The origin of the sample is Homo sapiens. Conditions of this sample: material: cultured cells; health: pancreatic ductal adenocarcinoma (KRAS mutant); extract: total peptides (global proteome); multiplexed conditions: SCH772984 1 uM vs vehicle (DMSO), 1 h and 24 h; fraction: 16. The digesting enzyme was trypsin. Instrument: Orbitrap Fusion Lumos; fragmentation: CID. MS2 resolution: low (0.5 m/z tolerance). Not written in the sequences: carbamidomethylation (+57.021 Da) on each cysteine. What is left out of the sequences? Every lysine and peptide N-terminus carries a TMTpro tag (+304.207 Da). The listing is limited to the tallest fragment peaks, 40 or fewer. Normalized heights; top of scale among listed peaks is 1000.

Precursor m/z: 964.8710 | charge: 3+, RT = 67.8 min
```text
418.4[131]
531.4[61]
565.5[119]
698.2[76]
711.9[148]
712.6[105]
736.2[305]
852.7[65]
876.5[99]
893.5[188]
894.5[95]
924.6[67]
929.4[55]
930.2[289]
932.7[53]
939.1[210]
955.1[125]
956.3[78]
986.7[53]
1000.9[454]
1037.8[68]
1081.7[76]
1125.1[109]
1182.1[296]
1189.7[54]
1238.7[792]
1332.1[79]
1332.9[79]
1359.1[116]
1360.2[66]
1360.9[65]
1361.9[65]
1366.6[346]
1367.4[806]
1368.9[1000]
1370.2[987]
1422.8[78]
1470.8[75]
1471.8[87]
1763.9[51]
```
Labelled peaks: 893.5 = y9, 1189.7 = y12, 1470.8 = y15, 736.2 = y15++, 1763.9 = y18, 1037.8 = y21++, 418.4 = b1, 531.4 = b2, 876.5 = b6, 565.5 = b8++, 1422.8 = b11, 711.9 = b11++, 852.7 = b14++, 1000.9 = b17++, 894.5 = y9 isotope
Peptide: IINSSGPRPPVPPSPAQPPPGVSPSR
Certainty: 90%
Alternative assignments: nothing close
Mods: only the fixed ones
Theoretical neutral mass: 2891.5942 Da
Precursor mass error: -1.1 ppm
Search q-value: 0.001
Protein match: Adapter molecule crk (CRK, P46108)
Position in protein: 61-86
Taxon: Homo sapiens
Measured neutral mass: 2891.591 Da
Specificity: one end was not made by the enzyme